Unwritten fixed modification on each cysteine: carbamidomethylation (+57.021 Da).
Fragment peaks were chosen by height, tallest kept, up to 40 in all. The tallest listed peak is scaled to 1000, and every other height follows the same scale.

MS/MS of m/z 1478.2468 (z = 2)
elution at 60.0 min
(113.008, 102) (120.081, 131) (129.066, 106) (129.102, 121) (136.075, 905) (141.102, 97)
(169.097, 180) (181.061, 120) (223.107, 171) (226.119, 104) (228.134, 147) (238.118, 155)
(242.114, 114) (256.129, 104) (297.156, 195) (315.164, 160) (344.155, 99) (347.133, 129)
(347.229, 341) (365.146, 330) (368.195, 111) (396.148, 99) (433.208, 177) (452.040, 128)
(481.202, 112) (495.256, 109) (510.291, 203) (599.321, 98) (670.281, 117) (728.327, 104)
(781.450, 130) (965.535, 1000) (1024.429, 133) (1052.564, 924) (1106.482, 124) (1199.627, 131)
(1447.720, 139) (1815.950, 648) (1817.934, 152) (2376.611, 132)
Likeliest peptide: LNSYYSQQGVPASITFFSPSGLTYSLK 90%
Formula: C137H203N31O42; Calculated monoisotopic mass: 2954.4702 Da; Cleavages seen: 11 of 26; Protein: Uroporphyrinogen-III synthase (Mgu, P10746); Organism: Homo sapiens; Observed mass: 2954.479 Da; Residues whose order the peaks leave open: L1-N2, Y4-S6, Q7-V10, P11-I14, T15-F16, P19-S20, G21-T23, S25-K27
Fragment annotation: 120.081 is immonium F, 129.102 is y1-H2O, 136.075 is immonium Y, 141.102 is int PA-CO, 169.097 is int PA, 228.134 is b2, 238.118 is int PAS-H2O, 242.114 is int PSG, 256.129 is int PAS, 297.156 is b3-H2O, 315.164 is b3, 344.155 is int SQQ, 347.133 is int NSY-H2O, 347.229 is y3, 365.146 is int NSY, 510.291 is y4, 728.327 is b6, 781.450 is y7, 965.535 is y9, 1024.429 is b9-NH3, 1052.564 is y10, 1199.627 is y11, 1447.720 is y13, 1815.950 is y17

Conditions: The sample was obtained from Homo sapiens. Peptide fragmentation: HCD.